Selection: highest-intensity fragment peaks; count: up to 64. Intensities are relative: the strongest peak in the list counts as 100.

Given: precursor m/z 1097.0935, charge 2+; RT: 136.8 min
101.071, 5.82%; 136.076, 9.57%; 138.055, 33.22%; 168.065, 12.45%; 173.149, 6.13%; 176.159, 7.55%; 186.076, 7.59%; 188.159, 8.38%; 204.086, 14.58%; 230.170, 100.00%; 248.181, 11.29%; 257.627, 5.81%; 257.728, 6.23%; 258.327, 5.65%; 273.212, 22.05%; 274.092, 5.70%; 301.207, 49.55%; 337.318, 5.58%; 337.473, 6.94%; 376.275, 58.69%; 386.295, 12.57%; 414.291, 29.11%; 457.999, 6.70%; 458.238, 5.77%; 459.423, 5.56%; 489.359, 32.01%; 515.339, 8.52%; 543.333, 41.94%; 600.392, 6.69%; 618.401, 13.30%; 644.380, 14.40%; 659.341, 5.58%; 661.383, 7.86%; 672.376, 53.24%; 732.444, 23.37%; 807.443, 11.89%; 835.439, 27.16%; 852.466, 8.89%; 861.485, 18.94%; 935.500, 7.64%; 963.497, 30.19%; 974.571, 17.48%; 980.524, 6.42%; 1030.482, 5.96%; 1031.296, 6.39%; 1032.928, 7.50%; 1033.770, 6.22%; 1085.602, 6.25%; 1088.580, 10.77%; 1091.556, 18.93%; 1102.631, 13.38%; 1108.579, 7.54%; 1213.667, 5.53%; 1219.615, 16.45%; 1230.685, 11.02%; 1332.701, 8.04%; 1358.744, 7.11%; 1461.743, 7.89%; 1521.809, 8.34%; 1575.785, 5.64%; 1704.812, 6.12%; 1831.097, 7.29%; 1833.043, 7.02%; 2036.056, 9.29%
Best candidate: [TMT6plex]-ALEEYQQQLENELK[TMT6plex]
ID confidence: 99%
Calculated mass: 2192.1731 Da
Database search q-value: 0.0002
Organism: Mus musculus
Residues the ladder does not order: none
Identified fragments: tag ion (230.170); y1 (376.275); b4 (672.376); b1 (301.207); b3 (543.333); y2 (489.359); b6 (963.497); b2 (414.291); b5 (835.439); y4 (732.444); a1 (273.212); y5 (861.485); b7 (1091.556); y6 (974.571); b8 (1219.615); a4 (644.380); y7 (1102.631); y3 (618.401); a2 (386.295); a5 (807.443); y8 (1230.685); precursor-NH3++ (1088.580); imm(Y) (136.076); a3 (515.339); y10 (1521.809); b9 (1332.701); b10 (1461.743); a6 (935.500); y9 (1358.744); y3-H2O (600.392); y7-NH3 (1085.602); b12 (1704.812); imm(Q) (101.071); b11 (1575.785); y8-NH3 (1213.667)

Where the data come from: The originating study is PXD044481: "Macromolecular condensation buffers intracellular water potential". The sample under study is from Mus musculus. Sample conditions: material: primary lung fibroblasts; tmt channels: control, hypoosmotic, hyperosmotic, low temperature, high temperature (duplicates) mixed in one run. The enzyme used for digestion was trypsin. Instrument used: Q Exactive. Fragmentation used: HCD.